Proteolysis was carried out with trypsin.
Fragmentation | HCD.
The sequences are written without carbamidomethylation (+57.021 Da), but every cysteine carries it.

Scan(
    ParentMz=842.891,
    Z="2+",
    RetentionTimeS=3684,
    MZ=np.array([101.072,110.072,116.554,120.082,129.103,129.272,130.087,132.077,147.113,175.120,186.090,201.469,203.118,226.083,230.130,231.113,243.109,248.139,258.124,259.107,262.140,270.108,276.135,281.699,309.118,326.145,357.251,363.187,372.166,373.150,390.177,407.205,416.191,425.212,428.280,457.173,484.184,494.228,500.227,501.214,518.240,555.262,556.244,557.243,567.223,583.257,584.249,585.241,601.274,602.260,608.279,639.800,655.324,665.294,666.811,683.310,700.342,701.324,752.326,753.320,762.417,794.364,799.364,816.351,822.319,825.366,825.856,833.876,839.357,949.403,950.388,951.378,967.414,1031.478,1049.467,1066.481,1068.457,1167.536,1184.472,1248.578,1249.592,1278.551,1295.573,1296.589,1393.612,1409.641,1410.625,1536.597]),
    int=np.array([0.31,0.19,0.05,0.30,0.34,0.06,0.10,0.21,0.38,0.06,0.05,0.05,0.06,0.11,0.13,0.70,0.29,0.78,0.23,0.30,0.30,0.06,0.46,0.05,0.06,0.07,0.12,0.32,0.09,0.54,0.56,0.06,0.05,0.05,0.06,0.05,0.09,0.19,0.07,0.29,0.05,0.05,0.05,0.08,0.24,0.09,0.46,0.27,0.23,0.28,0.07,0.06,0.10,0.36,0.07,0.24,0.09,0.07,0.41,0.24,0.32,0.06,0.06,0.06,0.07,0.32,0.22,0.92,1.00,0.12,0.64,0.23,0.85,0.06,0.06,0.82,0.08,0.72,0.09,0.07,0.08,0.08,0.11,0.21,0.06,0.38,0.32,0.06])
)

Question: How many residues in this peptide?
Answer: Peptide length = 15 residues.

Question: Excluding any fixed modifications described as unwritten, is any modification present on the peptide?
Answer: No.

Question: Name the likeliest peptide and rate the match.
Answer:
- QFNQTVQSSGNMTDK (prob. 0.99)

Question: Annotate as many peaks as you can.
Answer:
101.072 → a1
120.082 → imm(F)
129.103 → y1-H2O
130.087 → y1-NH3
147.113 → y1
243.109 → internal-NQ
248.139 → a2
258.124 → b2-H2O
259.107 → b2-NH3
262.140 → y2
276.135 → b2
363.187 → y3
372.166 → b3-H2O
373.150 → b3-NH3
390.177 → b3
494.228 → y4
500.227 → b4-H2O
501.214 → b4-NH3
518.240 → b4
601.274 → b5-H2O
602.260 → b5-NH3
608.279 → y5
665.294 → y6
700.342 → b6-H2O
701.324 → b6-NH3
752.326 → y7
822.319 → y8-NH3
833.876 → precursor-H2O^2
839.357 → y8
949.403 → y9-H2O
950.388 → y9-NH3
967.414 → y9
1049.467 → y10-NH3
1066.481 → y10
1167.536 → y11
1278.551 → y12-NH3
1409.641 → y13